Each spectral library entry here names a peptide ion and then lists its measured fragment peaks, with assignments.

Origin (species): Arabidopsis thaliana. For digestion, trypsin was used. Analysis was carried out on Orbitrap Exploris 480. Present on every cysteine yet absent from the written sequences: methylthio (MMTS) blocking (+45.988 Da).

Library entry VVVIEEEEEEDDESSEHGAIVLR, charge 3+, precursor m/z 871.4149
peak(110.071, 0.07)(imm. H)  peak(120.081, 0.07)
peak(133.086, 0.06)  peak(147.113, 0.05)
peak(159.092, 0.06)  peak(169.097, 0.06)
peak(171.149, 0.39)(a2)  peak(175.119, 0.12)(y1)
peak(185.165, 0.12)(VI-CO internal)  peak(199.144, 0.56)(b2)
peak(213.160, 0.10)(VI internal)  peak(243.134, 0.05)(IE internal)
peak(259.093, 0.13)(EE internal)  peak(276.156, 0.05)
peak(288.203, 0.05)(y2)  peak(298.213, 0.39)(b3)
peak(316.168, 0.05)  peak(340.185, 0.05)
peak(370.126, 0.07)  peak(387.239, 0.17)
peak(486.293, 0.68)  peak(500.354, 0.07)(y4)
peak(508.277, 0.09)  peak(628.415, 0.21)(y6)
peak(654.383, 0.85)  peak(765.475, 0.23)(y7)
peak(836.450, 1.00)  peak(1068.584, 0.23)(y10)
peak(1269.691, 0.14)  peak(1427.680, 0.26)(y13)
peak(1556.727, 0.24)(y14)  peak(1685.747, 0.12)(y15)
peak(1814.807, 0.22)(y16)  peak(1943.857, 0.20)(y17)
peak(2054.896, 0.13)(y18-H2O)  peak(2072.898, 0.27)(y18)
peak(2183.925, 0.30)(y19-H2O)  peak(2201.926, 0.45)(y19)
peak(2315.029, 0.32)(y20)  peak(2414.115, 0.17)(y21)
Chance of being right: 0.99